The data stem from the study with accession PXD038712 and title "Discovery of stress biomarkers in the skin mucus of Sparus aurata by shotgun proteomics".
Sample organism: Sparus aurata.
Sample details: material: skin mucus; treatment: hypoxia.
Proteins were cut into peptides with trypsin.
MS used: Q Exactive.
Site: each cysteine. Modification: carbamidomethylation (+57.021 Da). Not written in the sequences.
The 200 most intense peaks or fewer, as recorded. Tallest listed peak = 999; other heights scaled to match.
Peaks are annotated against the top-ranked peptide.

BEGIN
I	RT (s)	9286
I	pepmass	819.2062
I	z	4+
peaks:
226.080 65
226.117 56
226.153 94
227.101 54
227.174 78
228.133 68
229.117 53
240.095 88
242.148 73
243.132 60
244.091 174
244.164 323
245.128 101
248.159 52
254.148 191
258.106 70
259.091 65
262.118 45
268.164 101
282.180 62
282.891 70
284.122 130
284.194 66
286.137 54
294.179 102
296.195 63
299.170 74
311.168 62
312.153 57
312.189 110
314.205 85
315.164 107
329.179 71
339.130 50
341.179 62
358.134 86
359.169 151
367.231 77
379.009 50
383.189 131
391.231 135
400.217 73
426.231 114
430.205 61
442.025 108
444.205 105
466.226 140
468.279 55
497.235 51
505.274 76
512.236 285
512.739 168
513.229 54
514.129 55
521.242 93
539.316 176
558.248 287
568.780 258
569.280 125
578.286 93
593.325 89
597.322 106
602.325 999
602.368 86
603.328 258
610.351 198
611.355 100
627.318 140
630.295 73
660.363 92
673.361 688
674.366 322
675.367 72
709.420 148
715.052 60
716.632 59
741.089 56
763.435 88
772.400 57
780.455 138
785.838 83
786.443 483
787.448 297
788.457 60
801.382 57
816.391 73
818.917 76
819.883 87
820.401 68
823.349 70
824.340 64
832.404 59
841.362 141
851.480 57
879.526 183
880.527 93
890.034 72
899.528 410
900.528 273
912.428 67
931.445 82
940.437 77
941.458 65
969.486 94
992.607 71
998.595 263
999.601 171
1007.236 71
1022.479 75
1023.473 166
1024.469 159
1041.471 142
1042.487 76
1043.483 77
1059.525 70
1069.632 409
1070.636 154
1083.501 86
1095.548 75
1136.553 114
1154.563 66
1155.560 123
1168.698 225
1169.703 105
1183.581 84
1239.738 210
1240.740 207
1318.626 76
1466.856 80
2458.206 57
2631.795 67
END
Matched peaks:
244.164,y2 +PK
391.231,y3 +F
505.274,y4 +N
602.325,y5 +P
673.361,y6 +A
786.443,y7 +L
899.528,y8 +L
998.595,y9 +V
1069.632,y10 +A
1168.698,y11 +V
1239.738,y12 +A
1466.856,y14 +NL
315.164,b3 +TVN
444.205,b4 +E
558.248,b5 +N
841.362,b8 +PGE
940.437,b9 +V
1041.471,b10 +T
1154.563,b11 +L
226.153,y2-H2O
823.349,b8-H2O
824.340,b8-NH3
1023.473,b10-H2O
1136.553,b11-H2O
912.428,a9
226.080,internal NE-H2O
227.174,internal LL
228.133,internal NL
229.117,internal EV
242.148,internal AVA
244.091,internal NE
245.128,internal FP
262.118,internal NF
282.180,internal APL
284.122,internal PGE
284.194,internal LVA
286.137,internal GEV
294.179,internal PLT-H2O
296.195,internal VTL-H2O
299.170,internal NLA
311.168,internal LTN-H2O
312.189,internal PLT
314.205,internal VTL
329.179,internal LTN
341.179,internal ATAP
358.134,internal NEN
359.169,internal PNF
383.189,internal PGEV
400.217,internal TNLA
426.231,internal PLTN
430.205,internal APNF
539.316,internal PLTNL
597.322,internal PGEVTL
610.351,internal PLTNLA
603.328,y5 iso1
611.355,internal PLTNLA iso1
674.366,y6 iso1
675.367,y6 iso2
787.448,y7 iso1
788.457,y7 iso2
900.528,y8 iso1
999.601,y9 iso1
1024.469,b10-H2O iso1
1070.636,y10 iso1
1169.703,y11 iso1
1240.740,y12 iso1
Sequence: TVNENPGEVTLVATAPLTNLAVAVLLAPNFPK - secure
Formula: C149H245N37O45 | Calculated monoisotopic mass: 3272.8020 Da | Intensity explained: 65% | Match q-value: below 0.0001 | Source protein: Inosine-uridine preferring nucleoside hydrolase-like (LOC115576895, A0A671UFH4) | Species: Sparus aurata